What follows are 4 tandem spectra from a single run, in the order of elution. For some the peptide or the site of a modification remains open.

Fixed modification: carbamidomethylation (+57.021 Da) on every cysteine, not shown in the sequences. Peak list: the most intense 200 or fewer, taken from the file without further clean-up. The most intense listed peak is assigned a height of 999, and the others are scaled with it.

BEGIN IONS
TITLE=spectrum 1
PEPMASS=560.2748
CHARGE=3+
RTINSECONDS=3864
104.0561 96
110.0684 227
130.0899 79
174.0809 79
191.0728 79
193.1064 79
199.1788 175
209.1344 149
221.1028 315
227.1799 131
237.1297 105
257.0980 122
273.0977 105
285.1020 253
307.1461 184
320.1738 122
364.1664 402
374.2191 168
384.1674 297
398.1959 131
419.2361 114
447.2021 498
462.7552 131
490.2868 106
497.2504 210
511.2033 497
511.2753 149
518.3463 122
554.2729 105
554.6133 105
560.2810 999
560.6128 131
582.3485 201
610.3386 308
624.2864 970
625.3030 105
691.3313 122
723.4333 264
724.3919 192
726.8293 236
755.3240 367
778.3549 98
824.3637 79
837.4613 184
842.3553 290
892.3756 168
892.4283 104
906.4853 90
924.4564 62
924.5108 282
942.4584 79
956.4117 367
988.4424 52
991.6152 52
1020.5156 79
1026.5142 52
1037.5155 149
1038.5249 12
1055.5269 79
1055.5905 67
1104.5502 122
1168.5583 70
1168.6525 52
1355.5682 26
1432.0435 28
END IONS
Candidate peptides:
- LIM(+15.99)HVINSMLM(+15.99)GCK (firm, 98%)
Mods: oxidation on M3 and oxidation on M11 | Formula: C70H123N19O20S4 | Error: -2.9 ppm | Explained intensity: 70%
Peak labels: 560.2810 [prec+++]; 624.2864 [y5]; 447.2021 [y4-CH4SO]; 511.2033 [y4]; 364.1664 [y3]; 956.4117 [y8]; 755.3240 [y6]; 610.3386 [b5]; 842.3553 [y7]; 924.5108 [b8]; 723.4333 [b6]; 285.1020 [internal M(+15.99)H]; 726.8293 [y12++]; 110.0684 [immonium H]; 582.3485 [a5]; 307.1461 [y2]; 837.4613 [b7]; 199.1788 [a2]; 374.2191 [b3]; 1037.5155 [b9-H2O]; 511.2753 [b4]; 227.1799 [b2]; 462.7552 [b8++]; 560.6128 [prec+++ 13C]; 691.3313 [y6-CH4SO]; 419.2361 [b7++]; 554.2729 [prec-H2O+++]; 104.0561 [immonium M]; 906.4853 [b8-H2O]; 824.3637 [y7-H2O]; 1055.5269 [b9]; 1168.5583 [y10]; 1038.5249 [b9-H2O 13C]

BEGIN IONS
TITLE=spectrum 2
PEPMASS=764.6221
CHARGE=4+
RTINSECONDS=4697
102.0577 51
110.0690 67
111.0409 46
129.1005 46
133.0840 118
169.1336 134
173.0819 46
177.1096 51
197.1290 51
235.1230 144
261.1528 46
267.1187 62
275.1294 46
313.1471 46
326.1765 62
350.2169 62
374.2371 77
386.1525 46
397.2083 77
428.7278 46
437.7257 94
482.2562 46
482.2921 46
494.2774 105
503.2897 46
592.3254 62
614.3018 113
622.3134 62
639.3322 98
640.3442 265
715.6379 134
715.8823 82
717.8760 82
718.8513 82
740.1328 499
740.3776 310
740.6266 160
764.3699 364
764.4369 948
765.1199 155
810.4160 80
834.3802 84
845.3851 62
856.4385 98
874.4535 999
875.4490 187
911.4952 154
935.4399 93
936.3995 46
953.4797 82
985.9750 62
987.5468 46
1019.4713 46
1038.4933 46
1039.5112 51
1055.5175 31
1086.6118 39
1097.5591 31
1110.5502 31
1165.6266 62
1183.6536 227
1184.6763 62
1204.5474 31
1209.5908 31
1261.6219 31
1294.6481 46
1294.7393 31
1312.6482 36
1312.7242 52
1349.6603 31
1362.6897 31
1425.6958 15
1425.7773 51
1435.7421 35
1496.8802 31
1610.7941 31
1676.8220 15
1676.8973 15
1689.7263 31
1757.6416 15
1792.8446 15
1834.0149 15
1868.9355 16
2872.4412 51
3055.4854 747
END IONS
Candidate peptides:
- LS(+79.97)SKLS(+79.97)GYHTPVEAIEPVIPHHELGGK (speculative, 20%)
- LSS(+79.97)KLS(+79.97)GYHTPVEAIEPVIPHHELGGK (speculative, 15%)
- LSSKLS(+79.97)GYHT(+79.97)PVEAIEPVIPHHELGGK (speculative, 15%)
- LS(+79.97)S(+79.97)KLSGYHTPVEAIEPVIPHHELGGK (speculative, 10%)
- another sequence or form (tentative, 40%)
Localization is not certain.
Peak labels for the first candidate: 874.4535 [y8]; 3055.4854 [prec]; 740.1328 [prec-H3PO4++++]; 740.3776 [prec-H3PO4++++ 13C]; 640.3442 [y6]; 1183.6536 [y11]; 875.4490 [y8 13C]; 740.6266 [prec-H3PO4++++ 13C2]; 911.4952 [y17++]; 169.1336 [internal PV-CO]; 614.3018 [internal PHHEL]; 494.2774 [y9++]; 856.4385 [y8-H2O]; 639.3322 [internal PVEAIE]; 437.7257 [y8++]; 374.2371 [y4]; 397.2083 [internal PVEA]; 110.0690 [immonium H]; 592.3254 [y11++]; 985.9750 [b18-H3PO4++]; 1165.6266 [y11-H2O]; 1312.7242 [y12]; 197.1290 [internal PV]; 1425.7773 [y13]; 503.2897 [y5]; 129.1005 [y1-H2O]; 261.1528 [y3]; 428.7278 [y8-H2O++]; 987.5468 [y9]; 1086.6118 [y10]

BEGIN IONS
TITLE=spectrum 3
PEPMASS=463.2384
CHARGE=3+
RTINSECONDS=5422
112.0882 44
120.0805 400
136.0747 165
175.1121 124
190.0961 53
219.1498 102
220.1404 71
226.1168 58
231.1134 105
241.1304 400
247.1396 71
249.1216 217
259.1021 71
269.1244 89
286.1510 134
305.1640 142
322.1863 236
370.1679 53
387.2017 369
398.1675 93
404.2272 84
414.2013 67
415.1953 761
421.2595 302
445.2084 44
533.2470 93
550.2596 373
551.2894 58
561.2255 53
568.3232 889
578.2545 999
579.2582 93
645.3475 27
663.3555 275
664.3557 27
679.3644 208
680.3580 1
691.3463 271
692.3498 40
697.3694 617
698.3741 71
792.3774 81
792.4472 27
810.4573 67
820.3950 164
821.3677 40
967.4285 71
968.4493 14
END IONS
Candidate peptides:
- REEYIEFVFR (firm, 99%)
Mods: none | Formula: C65H94N16O18 | Error: +0.1 ppm | Explained intensity: 72%
Peak labels: 578.2545 [b4]; 568.3232 [y4]; 415.1953 [b3]; 697.3694 [y5]; 120.0805 [immonium F]; 387.2017 [a3]; 421.2595 [y3]; 691.3463 [b5]; 322.1863 [y2]; 679.3644 [y5-H2O]; 136.0747 [immonium Y]; 820.3950 [b6]; 305.1640 [y2-NH3]; 286.1510 [b2]; 579.2582 [b4 13C]; 398.1675 [b3-NH3]; 269.1244 [b2-NH3]; 404.2272 [y3-NH3]; 698.3741 [y5 13C]; 810.4573 [y6]; 551.2894 [y4-NH3]; 561.2255 [b4-NH3]; 112.0882 [immonium R-NH3]; 692.3498 [b5 13C]; 792.4472 [y6-H2O]

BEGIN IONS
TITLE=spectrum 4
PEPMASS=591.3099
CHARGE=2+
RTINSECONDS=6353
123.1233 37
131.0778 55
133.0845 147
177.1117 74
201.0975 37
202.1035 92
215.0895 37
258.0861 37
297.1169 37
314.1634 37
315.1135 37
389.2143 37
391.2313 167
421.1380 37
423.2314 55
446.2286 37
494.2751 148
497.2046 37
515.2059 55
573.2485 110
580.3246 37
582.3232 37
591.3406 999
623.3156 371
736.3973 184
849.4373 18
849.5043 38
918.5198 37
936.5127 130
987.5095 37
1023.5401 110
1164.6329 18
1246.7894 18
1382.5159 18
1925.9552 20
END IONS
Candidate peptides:
- SASSLIEAFTR (good, 95%)
Mods: none | Formula: C51H84N14O18 | Error: -3.0 ppm | Explained intensity: 32%
Peak labels: 623.3156 [y5]; 736.3973 [y6]; 494.2751 [y4]; 936.5127 [y8]; 1023.5401 [y9]; 423.2314 [y3]; 446.2286 [b5]; 918.5198 [y8-H2O]

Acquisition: organism=Arabidopsis thaliana. Conditions of this sample: material: seedlings, GFP immunoprecipitate; extract: anti-GFP co-immunoprecipitation. The protein sample was treated with trypsin for digestion. The peptides were measured on TripleTOF 5600.